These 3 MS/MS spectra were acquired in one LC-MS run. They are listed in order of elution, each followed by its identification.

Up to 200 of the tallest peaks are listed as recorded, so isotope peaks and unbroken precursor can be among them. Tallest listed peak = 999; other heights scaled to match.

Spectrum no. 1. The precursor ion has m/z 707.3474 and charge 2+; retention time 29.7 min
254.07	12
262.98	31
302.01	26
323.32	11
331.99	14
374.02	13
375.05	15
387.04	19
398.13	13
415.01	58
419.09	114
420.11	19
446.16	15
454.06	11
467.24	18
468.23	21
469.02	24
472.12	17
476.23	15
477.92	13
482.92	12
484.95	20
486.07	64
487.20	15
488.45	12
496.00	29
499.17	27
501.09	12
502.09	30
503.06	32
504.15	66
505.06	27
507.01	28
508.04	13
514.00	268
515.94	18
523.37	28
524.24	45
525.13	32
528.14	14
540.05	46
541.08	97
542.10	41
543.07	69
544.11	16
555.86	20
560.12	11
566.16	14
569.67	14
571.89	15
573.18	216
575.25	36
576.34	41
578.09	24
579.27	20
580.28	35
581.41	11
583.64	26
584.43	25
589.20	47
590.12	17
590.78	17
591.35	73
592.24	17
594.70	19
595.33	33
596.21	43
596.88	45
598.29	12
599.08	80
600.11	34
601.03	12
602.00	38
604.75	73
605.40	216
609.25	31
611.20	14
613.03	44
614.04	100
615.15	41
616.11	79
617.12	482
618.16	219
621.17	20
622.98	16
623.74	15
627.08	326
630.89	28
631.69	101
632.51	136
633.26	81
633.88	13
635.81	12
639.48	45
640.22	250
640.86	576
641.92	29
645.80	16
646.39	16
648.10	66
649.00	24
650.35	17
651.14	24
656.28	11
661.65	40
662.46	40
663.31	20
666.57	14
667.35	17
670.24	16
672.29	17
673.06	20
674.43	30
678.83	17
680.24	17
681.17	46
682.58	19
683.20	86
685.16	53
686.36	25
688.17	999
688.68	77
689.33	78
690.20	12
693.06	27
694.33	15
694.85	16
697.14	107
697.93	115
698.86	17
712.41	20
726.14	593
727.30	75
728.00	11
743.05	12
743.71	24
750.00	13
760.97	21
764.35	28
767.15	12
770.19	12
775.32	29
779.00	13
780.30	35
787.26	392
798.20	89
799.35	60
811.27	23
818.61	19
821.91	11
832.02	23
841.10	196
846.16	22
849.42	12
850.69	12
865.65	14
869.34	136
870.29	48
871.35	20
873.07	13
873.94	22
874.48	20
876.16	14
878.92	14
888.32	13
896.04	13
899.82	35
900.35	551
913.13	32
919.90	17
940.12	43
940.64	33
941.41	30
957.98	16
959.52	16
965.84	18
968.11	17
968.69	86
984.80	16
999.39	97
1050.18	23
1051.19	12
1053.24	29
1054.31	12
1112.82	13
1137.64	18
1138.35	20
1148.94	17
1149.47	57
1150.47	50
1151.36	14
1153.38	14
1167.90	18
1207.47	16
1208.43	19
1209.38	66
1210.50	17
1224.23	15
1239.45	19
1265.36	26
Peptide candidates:
#1 DADLVLVDPDDAR (99%)
Formula: C59H96N16O24 | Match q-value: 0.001 | Neutral mass: 1412.680 Da
Matched peaks:
- y6, 688.17
- b7, 726.14
- y12-H2O 2+, 640.86
- y8, 900.35
- y7, 787.26
- b6, 627.08
- b5, 514.00
- y11-H2O 2+, 605.40
- y5, 573.18
- y9, 999.39
- b7 iso1, 727.30
- b4, 415.01
- b6-H2O, 609.25
- b3, 302.01

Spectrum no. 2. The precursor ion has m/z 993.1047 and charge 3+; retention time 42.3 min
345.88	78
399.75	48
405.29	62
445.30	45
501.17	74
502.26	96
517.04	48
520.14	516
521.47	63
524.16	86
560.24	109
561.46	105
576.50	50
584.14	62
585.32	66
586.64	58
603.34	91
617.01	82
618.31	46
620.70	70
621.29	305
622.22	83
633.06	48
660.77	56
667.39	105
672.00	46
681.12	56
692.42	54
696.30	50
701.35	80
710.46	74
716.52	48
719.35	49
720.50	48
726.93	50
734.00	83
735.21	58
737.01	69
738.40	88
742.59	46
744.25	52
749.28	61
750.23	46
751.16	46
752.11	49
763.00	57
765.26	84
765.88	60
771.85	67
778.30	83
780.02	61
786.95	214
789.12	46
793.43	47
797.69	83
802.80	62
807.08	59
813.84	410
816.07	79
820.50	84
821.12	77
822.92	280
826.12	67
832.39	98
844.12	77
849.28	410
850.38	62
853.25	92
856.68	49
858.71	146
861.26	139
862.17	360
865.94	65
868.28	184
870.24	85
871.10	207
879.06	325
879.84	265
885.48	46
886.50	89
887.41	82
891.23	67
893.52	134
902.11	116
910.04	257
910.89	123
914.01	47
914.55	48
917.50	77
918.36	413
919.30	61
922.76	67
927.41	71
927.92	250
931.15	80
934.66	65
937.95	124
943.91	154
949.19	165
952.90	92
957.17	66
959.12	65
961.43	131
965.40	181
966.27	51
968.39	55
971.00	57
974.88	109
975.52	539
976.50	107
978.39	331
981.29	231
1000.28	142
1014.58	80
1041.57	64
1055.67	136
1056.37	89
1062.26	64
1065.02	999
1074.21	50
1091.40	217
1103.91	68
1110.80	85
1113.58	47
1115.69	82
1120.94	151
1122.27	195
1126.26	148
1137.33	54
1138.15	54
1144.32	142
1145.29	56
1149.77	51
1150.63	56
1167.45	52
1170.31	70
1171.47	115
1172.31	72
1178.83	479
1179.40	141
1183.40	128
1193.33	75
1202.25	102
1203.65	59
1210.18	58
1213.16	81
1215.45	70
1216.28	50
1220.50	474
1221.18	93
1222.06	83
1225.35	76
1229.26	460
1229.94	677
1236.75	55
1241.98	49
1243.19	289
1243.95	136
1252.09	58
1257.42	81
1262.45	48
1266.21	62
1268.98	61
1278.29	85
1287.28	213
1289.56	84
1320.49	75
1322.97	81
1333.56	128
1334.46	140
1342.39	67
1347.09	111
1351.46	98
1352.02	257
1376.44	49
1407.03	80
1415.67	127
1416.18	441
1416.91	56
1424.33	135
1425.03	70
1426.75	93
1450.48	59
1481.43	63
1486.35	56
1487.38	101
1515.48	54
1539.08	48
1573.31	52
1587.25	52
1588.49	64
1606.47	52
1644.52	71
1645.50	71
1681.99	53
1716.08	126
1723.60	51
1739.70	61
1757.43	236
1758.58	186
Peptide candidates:
#1 AATSDAGYDYEVDQSAIELEDITDEEK (90%)
Formula: C125H189N29O55 | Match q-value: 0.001 | Neutral mass: 2976.292 Da
Matched peaks:
- b20 2+, 1065.02
- b23 2+, 1229.94
- y4, 520.14
- b22 2+, 1178.83
- y10, 1220.50
- b26 2+, 1416.18
- y7, 849.28
- b16-H2O 2+, 813.84
- y8, 978.39
- b17 2+, 879.06
- y5, 621.29
- b16 2+, 822.92
- b25 2+, 1352.02
- y9, 1091.40
- b24 2+, 1287.28
- y15 2+, 868.28
- b18 2+, 943.91
- y19 2+, 1120.94
- b19 2+, 1000.28
- b11, 1144.32
- y11, 1333.56
- y11 2+, 667.39
- b15-H2O 2+, 778.30
- y5 iso1, 622.22
- b26-H2O 2+, 1407.03
- b16, 1644.52
- b16 iso1, 1645.50
- y7 iso1, 850.38
- b17-H2O, 1739.70
- b11 iso1, 1145.29

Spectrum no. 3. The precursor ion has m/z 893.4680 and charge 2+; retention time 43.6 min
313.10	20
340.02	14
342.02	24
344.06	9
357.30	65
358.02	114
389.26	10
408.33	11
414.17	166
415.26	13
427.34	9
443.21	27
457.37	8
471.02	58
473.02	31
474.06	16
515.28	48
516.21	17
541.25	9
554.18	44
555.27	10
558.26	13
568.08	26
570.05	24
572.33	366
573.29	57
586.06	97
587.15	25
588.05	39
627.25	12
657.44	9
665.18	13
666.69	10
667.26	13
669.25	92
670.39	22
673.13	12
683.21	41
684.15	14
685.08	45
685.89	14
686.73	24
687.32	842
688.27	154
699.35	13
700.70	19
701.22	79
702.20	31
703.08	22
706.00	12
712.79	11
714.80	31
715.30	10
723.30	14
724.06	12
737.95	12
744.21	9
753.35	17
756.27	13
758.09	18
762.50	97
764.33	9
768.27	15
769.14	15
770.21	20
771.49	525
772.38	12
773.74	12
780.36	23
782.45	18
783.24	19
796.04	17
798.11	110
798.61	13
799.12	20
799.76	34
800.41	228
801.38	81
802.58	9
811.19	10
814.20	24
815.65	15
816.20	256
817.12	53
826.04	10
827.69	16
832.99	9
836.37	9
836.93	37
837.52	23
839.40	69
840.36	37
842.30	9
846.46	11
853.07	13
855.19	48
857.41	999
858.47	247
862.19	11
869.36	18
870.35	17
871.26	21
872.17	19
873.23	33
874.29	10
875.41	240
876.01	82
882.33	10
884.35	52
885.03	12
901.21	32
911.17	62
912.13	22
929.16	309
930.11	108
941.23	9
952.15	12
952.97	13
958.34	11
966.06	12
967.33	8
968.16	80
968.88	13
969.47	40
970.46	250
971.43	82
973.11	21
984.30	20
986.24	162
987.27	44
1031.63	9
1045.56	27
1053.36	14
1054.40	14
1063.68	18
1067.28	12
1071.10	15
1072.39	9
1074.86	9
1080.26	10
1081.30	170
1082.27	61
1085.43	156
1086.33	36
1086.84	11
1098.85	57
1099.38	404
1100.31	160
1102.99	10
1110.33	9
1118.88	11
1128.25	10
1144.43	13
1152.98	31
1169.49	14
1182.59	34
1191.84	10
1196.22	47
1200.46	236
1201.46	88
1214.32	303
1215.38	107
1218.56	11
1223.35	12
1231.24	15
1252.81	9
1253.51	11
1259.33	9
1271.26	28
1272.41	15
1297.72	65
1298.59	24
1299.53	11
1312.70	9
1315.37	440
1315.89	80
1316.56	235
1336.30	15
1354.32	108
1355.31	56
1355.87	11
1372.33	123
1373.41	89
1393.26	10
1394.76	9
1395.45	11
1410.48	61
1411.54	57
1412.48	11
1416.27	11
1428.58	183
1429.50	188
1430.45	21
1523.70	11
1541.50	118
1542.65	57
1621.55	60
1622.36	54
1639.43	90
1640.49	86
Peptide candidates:
#1 IMLLDDDLGIDGTGPLK (99%)
Formula: C78H132N18O27S | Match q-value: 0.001 | Neutral mass: 1784.921 Da
Matched peaks:
- y9, 857.41
- y7, 687.32
- y15 2+, 771.49
- y13, 1315.37
- b10, 1099.38
- y6, 572.33
- b8, 929.16
- b11, 1214.32
- b7, 816.20
- y10, 970.46
- y9 iso1, 858.47
- y12, 1200.46
- y8, 800.41
- b14, 1429.50
- y14, 1428.58
- b10-H2O, 1081.30
- y4, 414.17
- b9, 986.24
- b10 iso1, 1100.31
- y11, 1085.43
- y7 iso1, 688.27
- b13, 1372.33
- y15, 1541.50
- b3, 358.02
- b7-H2O, 798.11
- b8 iso1, 930.11
- b11 iso1, 1215.38
- b5, 586.06
- y7-H2O, 669.25
- b16, 1639.43
- b13 iso1, 1373.41
- y12 iso1, 1201.46
- b16 iso1, 1640.49
- y10 iso1, 971.43
- y8 iso1, 801.38
- b6, 701.22
- y9-H2O, 839.40
- b8-H2O, 911.17
- y14-H2O, 1410.48
- b10-H2O iso1, 1082.27
- b16-H2O, 1621.55
- b4, 471.02
- y6 iso1, 573.29
- y15 iso1, 1542.65
- b16-H2O iso1, 1622.36
- b7 iso1, 817.12
- parent-H2O 2+, 884.35
- y5, 515.28
- y6-H2O, 554.18
- b9 iso1, 987.27
- b6-H2O, 683.21
- y16 2+, 836.93
- y11 iso1, 1086.33
- y14 2+, 714.80
- b6 iso1, 702.20
- b12, 1271.26
- a4, 443.21
- b5-H2O, 568.08
- b5 iso1, 587.15
- b8-H2O iso1, 912.13
- y7-H2O iso1, 670.39
- b14 iso1, 1430.45
- y5 iso1, 516.21
- b12 iso1, 1272.41
- b6-H2O iso1, 684.15
- y4 iso1, 415.26
- y6-H2O iso1, 555.27

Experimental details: Species listed for the study: Halobacterium salinarum and Homo sapiens. Sample conditions: strain: NRC-1; material: gas vesicle-depleted cell lysate; medium: complex Halobacterium medium with trace metals (CM+). Digestion enzyme: trypsin. MS/MS on LTQ Orbitrap, fragmentation by CID. Fragments were measured at unit resolution, so match them within 0.5 m/z.